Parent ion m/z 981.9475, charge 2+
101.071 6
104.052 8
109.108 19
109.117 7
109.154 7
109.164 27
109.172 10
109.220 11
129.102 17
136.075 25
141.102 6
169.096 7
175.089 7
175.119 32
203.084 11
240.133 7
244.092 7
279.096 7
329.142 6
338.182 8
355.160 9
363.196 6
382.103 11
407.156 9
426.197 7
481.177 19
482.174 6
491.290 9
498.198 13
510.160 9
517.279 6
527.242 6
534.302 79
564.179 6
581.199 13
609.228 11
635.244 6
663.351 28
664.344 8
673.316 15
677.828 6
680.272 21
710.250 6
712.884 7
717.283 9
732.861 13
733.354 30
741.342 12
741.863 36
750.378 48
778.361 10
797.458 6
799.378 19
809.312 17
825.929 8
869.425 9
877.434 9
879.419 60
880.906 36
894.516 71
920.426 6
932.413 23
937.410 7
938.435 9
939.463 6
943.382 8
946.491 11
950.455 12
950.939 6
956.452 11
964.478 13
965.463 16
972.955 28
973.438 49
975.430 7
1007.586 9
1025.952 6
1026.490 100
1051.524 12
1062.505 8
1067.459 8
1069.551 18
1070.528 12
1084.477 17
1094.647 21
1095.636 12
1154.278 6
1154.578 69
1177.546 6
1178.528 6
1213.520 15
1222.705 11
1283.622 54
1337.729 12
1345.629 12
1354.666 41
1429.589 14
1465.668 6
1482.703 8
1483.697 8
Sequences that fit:
1) VCYDQAEKFESEPVYR: confident
Modified residues: none | Elemental formula: C87H127N21O29S | Precursor error: -1.3 ppm | Bond coverage: 14 of 15 | Protein: Uncharacterized protein (Amuc_1034, B2UQX5) | Location: 166-181 | Residues whose order the peaks leave open: P13-V14
Explained peaks:
  1026.490 y8
  534.302 y4
  1154.578 y9
  879.419 y7
  1283.622 y10
  973.438 prec-NH3++
  750.378 y6
  1354.666 y11
  741.863 y12++
  880.906 y14++
  175.119 y1
  733.354 y6-NH3
  663.351 y5
  972.955 prec-H2O++
  136.075 Imm-Y
  932.413 y15++
  680.272 b6
  481.177 b4
  799.378 y13++
  809.312 b7
  1084.477 b9
  1213.520 b10
  1429.589 b12
  732.861 y12-H2O++
  382.103 int CYD
  203.084 b2
  609.228 b5
  407.156 int YDQ
  1483.697 y12 isotope
  1067.459 b9-NH3
  338.182 y2
  1482.703 y12
  937.410 b8
  244.092 int DQ
  279.096 int YD
  175.089 a2
  101.071 Imm-Q
  517.279 y4-NH3
  677.828 y11++

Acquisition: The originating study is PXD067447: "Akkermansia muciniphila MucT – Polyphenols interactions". Organism: Akkermansia muciniphila ATCC BAA-835. Sample details: strain: MucT (ATCC BAA-835); material: cells; medium: basal medium; treatment: vehicle control; time: 21 h. The digesting enzyme was trypsin. How were the spectra acquired? On Orbitrap Exploris 480, using HCD.